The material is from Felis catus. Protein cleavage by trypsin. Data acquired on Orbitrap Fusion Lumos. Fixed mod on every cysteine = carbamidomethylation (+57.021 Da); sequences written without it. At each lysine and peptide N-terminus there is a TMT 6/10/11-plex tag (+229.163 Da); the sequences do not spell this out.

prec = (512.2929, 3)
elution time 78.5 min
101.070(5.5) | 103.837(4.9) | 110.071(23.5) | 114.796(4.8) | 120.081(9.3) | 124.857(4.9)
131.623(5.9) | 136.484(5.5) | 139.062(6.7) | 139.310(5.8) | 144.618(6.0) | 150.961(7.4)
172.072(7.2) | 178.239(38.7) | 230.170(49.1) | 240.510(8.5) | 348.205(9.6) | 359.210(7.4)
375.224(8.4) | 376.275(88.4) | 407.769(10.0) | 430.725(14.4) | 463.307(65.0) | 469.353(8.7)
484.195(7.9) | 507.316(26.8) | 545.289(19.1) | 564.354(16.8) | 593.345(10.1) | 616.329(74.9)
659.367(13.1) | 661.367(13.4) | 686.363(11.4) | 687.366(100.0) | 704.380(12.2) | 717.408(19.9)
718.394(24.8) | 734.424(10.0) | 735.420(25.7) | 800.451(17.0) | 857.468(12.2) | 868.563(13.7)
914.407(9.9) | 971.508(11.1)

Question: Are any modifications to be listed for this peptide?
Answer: Negative.

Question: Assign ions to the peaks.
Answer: [(376.275, "y1 +K"), (463.307, "y2 +S"), (564.354, "y3 +T"), (735.420, "y5 +GN"), (359.210, "b1 +E"), (545.289, "b2 +W"), (616.329, "b3 +A"), (687.366, "b4 +A"), (800.451, "b5 +L"), (857.468, "b6 +G"), (971.508, "b7 +N"), (661.367, "y4-NH3"), (717.408, "y5-H2O"), (718.394, "y5-NH3"), (659.367, "a4"), (172.072, "int GN"), (230.170, "cleaved tag")]

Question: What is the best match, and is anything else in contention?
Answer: EWAALGNTSK (secure)